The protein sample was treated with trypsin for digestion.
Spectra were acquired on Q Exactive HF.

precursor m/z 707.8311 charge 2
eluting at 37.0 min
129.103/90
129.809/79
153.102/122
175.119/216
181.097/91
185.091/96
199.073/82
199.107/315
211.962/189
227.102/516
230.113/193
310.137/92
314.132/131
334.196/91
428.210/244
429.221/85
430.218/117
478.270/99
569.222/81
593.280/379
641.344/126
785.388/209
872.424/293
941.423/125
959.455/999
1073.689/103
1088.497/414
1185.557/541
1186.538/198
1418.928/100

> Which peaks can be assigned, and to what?
959.455 = y9; 1185.557 = y11; 227.102 = internal PE; 1088.497 = y10; 593.280 = y11^2; 199.107 = internal TP; 872.424 = y8; 175.119 = y1; 785.388 = y7; 230.113 = b3; 314.132 = internal PES; 641.344 = y5; 478.270 = y4; 181.097 = internal TP-H2O

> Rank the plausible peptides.
GATPESSGSYGFVR [firm, 99%]

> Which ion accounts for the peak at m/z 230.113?
m/z 230.113: b3, the first 3 residues (GAT), charge 1+.

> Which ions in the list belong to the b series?
b3.